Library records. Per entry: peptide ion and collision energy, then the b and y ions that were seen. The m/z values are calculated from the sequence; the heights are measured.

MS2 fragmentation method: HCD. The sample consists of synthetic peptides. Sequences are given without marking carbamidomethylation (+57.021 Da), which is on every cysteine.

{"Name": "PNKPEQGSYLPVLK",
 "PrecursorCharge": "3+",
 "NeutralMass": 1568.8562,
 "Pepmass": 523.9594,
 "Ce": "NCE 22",
 "ms2": [[147.113,0.457,"y1"],[212.103,0.223,"b2"],[260.197,0.293,"y2"],[340.198,0.146,"b3"],[347.680,0.360,"b6++"],[376.190,0.149,"b7++"],[419.706,0.210,"b8++"],[456.318,0.476,"y4"],[501.238,0.266,"b9++"],[502.792,0.129,"y9++"],[557.780,0.246,"b10++"],[606.306,0.160,"b11++"],[615.840,0.200,"y11++"],[655.841,0.336,"b12++"],[679.888,0.353,"y12++"],[694.352,0.144,"b6"],[712.383,0.165,"b13++"],[732.465,0.346,"y6"],[736.909,1.000,"y13++"],[819.497,0.127,"y7"],[876.519,0.348,"y8"]]}

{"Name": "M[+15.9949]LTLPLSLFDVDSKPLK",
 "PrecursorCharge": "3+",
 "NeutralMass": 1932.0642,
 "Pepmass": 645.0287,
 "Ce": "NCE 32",
 "ms2": [[147.113,0.122,"y1"],[261.127,0.420,"b2"],[357.250,0.323,"y3"],[362.174,0.221,"b3"],[393.740,0.079,"y7++"],[451.253,0.040,"y8++"],[475.258,0.117,"b4"],[485.345,0.046,"y4"],[524.787,0.121,"y9++"],[572.377,0.176,"y5"],[624.845,0.075,"y11++"],[681.387,0.075,"y12++"],[687.404,0.347,"y6"],[729.914,1.000,"y13++"],[772.427,0.105,"b7"],[786.456,0.379,"y14++"],[786.472,0.379,"y7"],[836.980,0.058,"y15++"],[885.511,0.047,"b8"],[901.499,0.422,"y8"],[1048.567,0.438,"y9"],[1161.651,0.106,"y10"],[1248.683,0.162,"y11"],[1458.820,0.054,"y13"]]}

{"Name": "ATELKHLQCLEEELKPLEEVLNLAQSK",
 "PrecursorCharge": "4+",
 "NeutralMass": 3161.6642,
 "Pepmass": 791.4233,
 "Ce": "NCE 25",
 "ms2": [[147.113,0.062,"y1"],[173.092,0.103,"b2"],[234.145,0.229,"y2"],[302.135,0.057,"b3"],[330.687,0.032,"y6++"],[362.203,0.200,"y3"],[387.229,0.182,"y7++"],[415.219,0.052,"b4"],[433.241,0.523,"y4"],[436.764,0.051,"y8++"],[461.261,0.155,"b8++"],[501.285,0.036,"y9++"],[541.277,0.157,"b9++"],[546.325,0.249,"y5"],[597.819,0.263,"b10++"],[640.668,0.034,"b16+++"],[660.367,1.000,"y6"],[662.340,0.423,"b11++"],[670.875,0.329,"y12++"],[678.363,0.101,"b17+++"],[680.373,0.024,"b6"],[721.377,0.166,"b18+++"],[726.861,0.155,"b12++"],[734.922,0.040,"y13++"],[764.391,0.606,"b19+++"],[773.452,0.725,"y7"],[790.746,0.038,"y20+++"],[793.457,0.131,"b7"],[797.414,0.710,"b20+++"],[828.440,0.041,"y21+++"],[835.109,0.223,"b21+++"],[847.925,0.268,"b14++"],[855.985,0.109,"y15++"],[872.520,0.146,"y8"],[873.123,0.221,"b22+++"],[874.127,0.279,"y22+++"],[910.818,0.257,"b23+++"],[916.825,0.073,"y23+++"],[920.507,0.275,"y16++"],[921.515,0.267,"b8"],[934.497,0.128,"b24+++"],[954.520,0.102,"y24+++"],[977.183,0.027,"b25+++"],[985.028,0.323,"y17++"],[997.534,0.122,"y25+++"],[1001.563,0.183,"y9"],[1017.040,0.029,"b17++"],[1041.570,0.110,"y18++"],[1081.546,0.121,"b9"],[1081.562,0.121,"b18++"],[1121.585,0.136,"y19++"],[1130.605,0.081,"y10"],[1146.083,0.358,"b19++"],[1194.630,0.023,"b10"],[1195.617,0.313,"b20++"],[1243.689,0.034,"y11"],[1252.159,0.065,"b21++"],[1309.181,0.037,"b22++"],[1310.686,0.042,"y22++"],[1340.742,0.104,"y12"]]}

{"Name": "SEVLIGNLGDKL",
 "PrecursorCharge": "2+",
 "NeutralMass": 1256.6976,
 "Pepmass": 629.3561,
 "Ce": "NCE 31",
 "ms2": [[217.082,1.000,"b2"],[260.197,0.087,"y2"],[316.150,0.702,"b3"],[429.234,0.295,"b4"],[432.245,0.147,"y4"],[545.329,0.108,"y5"],[659.372,0.064,"y6"],[716.394,0.795,"y7"],[829.478,0.749,"y8"],[942.562,0.518,"y9"],[1041.630,0.236,"y10"]]}

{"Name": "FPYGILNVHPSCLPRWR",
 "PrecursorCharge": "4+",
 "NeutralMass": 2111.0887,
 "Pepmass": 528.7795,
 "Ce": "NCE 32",
 "ms2": [[175.119,0.024,"y1"],[245.128,0.101,"b2"],[357.855,0.022,"y8+++"],[361.198,0.007,"y2"],[403.542,0.060,"y9+++"],[408.192,0.007,"b3"],[436.565,0.022,"y10+++"],[444.237,0.007,"y6++"],[474.579,0.057,"y11+++"],[487.753,0.049,"y7++"],[512.273,0.203,"y12+++"],[536.279,1.000,"y8++"],[549.968,0.083,"y13+++"],[568.975,0.330,"y14+++"],[604.809,0.389,"y9++"],[614.352,0.011,"y4"],[623.330,0.316,"y15+++"],[654.343,0.224,"y10++"],[655.681,0.096,"y16+++"],[691.381,0.008,"b6"],[711.365,0.424,"y11++"],[767.907,0.365,"y12++"],[805.424,0.013,"b7"],[824.449,0.046,"y13++"],[852.959,0.197,"y14++"],[887.467,0.009,"y6"],[904.493,0.028,"b8"],[934.491,0.061,"y15++"],[1071.552,0.038,"y8"]]}

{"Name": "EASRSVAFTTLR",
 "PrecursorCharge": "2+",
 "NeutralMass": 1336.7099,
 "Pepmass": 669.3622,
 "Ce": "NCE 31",
 "ms2": [[175.119,0.746,"y1"],[201.087,0.086,"b2"],[288.203,0.063,"y2"],[389.251,0.077,"y3"],[444.220,0.183,"b4"],[475.241,0.019,"b9++"],[490.298,0.139,"y4"],[525.806,0.030,"y9++"],[531.252,0.054,"b5"],[569.322,0.101,"y10++"],[604.841,1.000,"y11++"],[630.321,0.060,"b6"],[637.367,0.327,"y5"],[701.358,0.158,"b7"],[708.404,0.539,"y6"],[807.472,0.226,"y7"],[848.426,0.169,"b8"],[894.504,0.607,"y8"],[949.474,0.151,"b9"],[1050.521,0.225,"b10"],[1163.605,0.255,"b11"]]}

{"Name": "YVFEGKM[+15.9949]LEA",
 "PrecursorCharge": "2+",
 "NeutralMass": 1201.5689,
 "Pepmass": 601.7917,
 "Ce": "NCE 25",
 "ms2": [[219.098,0.045,"y2"],[263.139,0.654,"b2"],[332.182,0.013,"y3"],[410.207,0.089,"b3"],[436.205,0.029,"b7++"],[470.726,0.288,"y8++"],[492.747,0.044,"b8++"],[520.260,0.022,"y9++"],[539.250,0.063,"b4"],[557.268,0.186,"b9++"],[596.271,0.010,"b5"],[607.312,0.021,"y5"],[664.333,0.285,"y6"],[724.366,0.031,"b6"],[793.376,0.209,"y7"],[871.402,0.062,"b7"],[940.444,1.000,"y8"],[984.486,0.131,"b8"],[1039.513,0.055,"y9"],[1113.529,0.022,"b9"]]}

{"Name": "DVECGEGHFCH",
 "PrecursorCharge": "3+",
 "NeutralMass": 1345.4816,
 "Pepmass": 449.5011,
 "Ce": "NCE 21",
 "ms2": [[156.077,0.101,"y1"],[215.103,0.224,"b2"],[300.621,0.005,"y4++"],[316.107,0.016,"y2"],[329.132,0.021,"y5++"],[344.145,0.020,"b3"],[393.653,0.008,"y6++"],[422.164,0.129,"y7++"],[463.176,0.028,"y3"],[502.179,0.337,"y8++"],[566.700,1.000,"y9++"],[600.235,0.011,"y4"],[616.235,0.014,"y10++"],[657.256,0.037,"y5"],[843.320,0.045,"y7"]]}

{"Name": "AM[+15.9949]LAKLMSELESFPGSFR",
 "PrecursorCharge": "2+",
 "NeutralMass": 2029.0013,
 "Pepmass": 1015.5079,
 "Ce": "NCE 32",
 "ms2": [[175.119,0.288,"y1"],[219.080,0.619,"b2"],[332.164,0.893,"b3"],[403.201,0.354,"b4"],[563.294,0.664,"y5"],[644.380,0.238,"b6"],[710.362,0.246,"y6"],[797.394,0.434,"y7"],[926.437,0.340,"y8"],[1039.521,0.387,"y9"],[1168.563,0.190,"y10"],[1255.595,0.943,"y11"],[1386.636,1.000,"y12"],[1499.720,0.727,"y13"],[1627.815,0.278,"y14"]]}

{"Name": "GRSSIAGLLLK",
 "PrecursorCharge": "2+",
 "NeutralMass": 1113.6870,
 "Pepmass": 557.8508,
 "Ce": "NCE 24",
 "ms2": [[147.113,0.726,"y1"],[214.130,0.101,"b2"],[260.197,0.639,"y2"],[315.172,0.020,"b7++"],[371.714,0.264,"b8++"],[373.281,0.186,"y3"],[428.256,0.377,"b9++"],[484.798,0.152,"b10++"],[501.278,0.035,"b5"],[543.386,0.031,"y5"],[629.337,0.113,"b7"],[742.421,0.513,"b8"],[855.505,1.000,"b9"],[901.572,0.108,"y9"],[968.589,0.789,"b10"]]}

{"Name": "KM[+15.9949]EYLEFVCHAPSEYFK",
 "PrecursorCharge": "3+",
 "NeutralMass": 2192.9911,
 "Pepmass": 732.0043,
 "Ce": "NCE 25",
 "ms2": [[147.113,0.257,"y1"],[276.138,0.083,"b2"],[294.181,0.203,"y2"],[405.180,0.026,"b3"],[405.689,0.021,"b6++"],[457.245,0.138,"y3"],[479.223,0.066,"b7++"],[489.738,0.275,"y8++"],[528.757,0.058,"b8++"],[568.244,0.026,"b4"],[569.753,0.299,"y9++"],[586.287,0.019,"y4"],[608.772,0.027,"b9++"],[619.287,0.101,"y10++"],[673.319,0.025,"y5"],[677.302,0.439,"b10++"],[681.328,0.127,"b5"],[692.821,0.255,"y11++"],[712.820,0.778,"b11++"],[757.343,0.084,"y12++"],[761.347,0.008,"b12++"],[770.372,1.000,"y6"],[804.863,0.020,"b13++"],[810.370,0.229,"b6"],[813.885,0.093,"y13++"],[841.409,0.469,"y7"],[869.384,0.181,"b14++"],[895.416,0.131,"y14++"],[950.916,0.235,"b15++"],[957.439,0.191,"b7"],[959.938,0.296,"y15++"],[978.468,0.284,"y8"],[1024.450,0.142,"b16++"],[1033.455,0.497,"y16++"],[1056.507,0.174,"b8"],[1138.499,0.178,"y9"],[1216.538,0.118,"b9"],[1237.567,0.036,"y10"],[1384.635,0.021,"y11"],[1424.634,0.028,"b11"],[1513.678,0.010,"y12"]]}

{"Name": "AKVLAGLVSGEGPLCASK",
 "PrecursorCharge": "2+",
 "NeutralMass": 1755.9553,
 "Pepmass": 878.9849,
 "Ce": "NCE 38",
 "ms2": [[147.113,0.117,"y1"],[200.139,1.000,"b2"],[234.145,0.258,"y2"],[299.208,0.744,"b3"],[305.182,0.217,"y3"],[412.292,0.331,"b4"],[465.213,0.791,"y4"],[483.329,0.137,"b5"],[540.350,0.135,"b6"],[578.297,0.078,"y5"],[653.434,0.173,"b7"],[675.349,0.580,"y6"],[732.371,0.994,"y7"],[752.503,0.092,"b8"],[861.413,0.151,"y8"],[918.435,0.475,"y9"],[1005.467,0.827,"y10"],[1025.599,0.022,"b11"],[1082.620,0.029,"b12"],[1104.535,0.400,"y11"],[1217.620,0.095,"y12"],[1274.641,0.343,"y13"],[1345.678,0.208,"y14"],[1458.762,0.120,"y15"],[1557.830,0.018,"y16"]]}

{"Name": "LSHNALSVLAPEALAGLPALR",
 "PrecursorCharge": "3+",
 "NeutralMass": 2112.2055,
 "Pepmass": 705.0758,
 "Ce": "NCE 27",
 "ms2": [[175.119,0.034,"y1"],[201.123,0.006,"b2"],[228.650,0.010,"y4++"],[359.240,0.007,"y3"],[362.193,0.007,"b7++"],[405.763,0.010,"y8++"],[411.727,0.071,"b8++"],[452.225,0.012,"b4"],[456.293,0.451,"y4"],[468.269,0.089,"b9++"],[503.788,0.069,"b10++"],[523.262,0.040,"b5"],[552.314,0.026,"b11++"],[554.330,0.667,"y11++"],[569.377,0.140,"y5"],[589.848,0.066,"y12++"],[616.835,0.133,"b12++"],[626.398,1.000,"y6"],[636.346,0.069,"b6"],[652.354,0.246,"b13++"],[697.436,0.626,"y7"],[708.896,0.060,"b14++"],[723.378,0.059,"b7"],[744.414,0.024,"b15++"],[772.925,0.030,"b16++"],[810.520,0.229,"y8"],[822.447,0.190,"b8"],[881.557,0.149,"y9"],[935.531,0.179,"b9"],[1006.568,0.552,"b10"],[1010.599,0.049,"y10"],[1107.652,0.319,"y11"],[1178.689,0.041,"y12"],[1232.663,0.015,"b12"],[1303.700,0.041,"b13"]]}